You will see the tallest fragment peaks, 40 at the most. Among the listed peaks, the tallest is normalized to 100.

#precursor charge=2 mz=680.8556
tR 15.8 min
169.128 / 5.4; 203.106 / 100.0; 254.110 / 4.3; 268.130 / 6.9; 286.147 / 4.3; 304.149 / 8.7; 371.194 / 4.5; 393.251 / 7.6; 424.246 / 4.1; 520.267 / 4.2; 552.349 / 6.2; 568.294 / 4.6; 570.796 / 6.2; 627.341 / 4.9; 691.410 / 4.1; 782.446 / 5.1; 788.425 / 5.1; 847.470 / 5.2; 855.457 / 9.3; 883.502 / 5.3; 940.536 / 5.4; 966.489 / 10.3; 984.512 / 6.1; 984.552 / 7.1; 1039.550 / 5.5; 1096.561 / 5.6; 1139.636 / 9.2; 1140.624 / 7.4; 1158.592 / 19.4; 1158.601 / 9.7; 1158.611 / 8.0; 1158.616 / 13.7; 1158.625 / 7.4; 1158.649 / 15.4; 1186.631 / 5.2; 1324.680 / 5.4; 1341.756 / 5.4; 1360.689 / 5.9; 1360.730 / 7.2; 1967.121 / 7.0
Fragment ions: y2 +PS = 203.106, y3 +T = 304.149, y12 = 1186.631, b4 = 371.194, b7 +KAG = 627.341, b9 +VE = 855.457, b12 +TTT = 1158.601, y3-H2O = 286.147, b3-H2O = 254.110, b11-H2O = 1039.550, b11-H2O(2+) = 520.267, b12-H2O(2+) = 570.796, prec = 1360.689, internal PVKAGV = 552.349
Proposed peptide: SSPVKAGVETTTPS
Match confidence: good
Molecular formula: C57H97N15O23 | Theoretical neutral mass: 1359.6882 Da | Neutral mass: 1359.697 Da | Residues whose order the peaks leave open: P3-V4, K5-G7, V8-E9, P13-S14

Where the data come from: Origin (species): Homo sapiens. Sample details: run type: fraction series; strain: IHW09043; material: HLA-homozygous B lymphoblastoid cells; medium: RPMI with 15% fetal bovine serum and sodium pyruvate; extract: HLA-DQ-bound peptides (SPVL3 antibody affinity eluate); fraction: RP-HPLC fraction 15. Protease: none. The instrument in this experiment was TripleTOF 5600.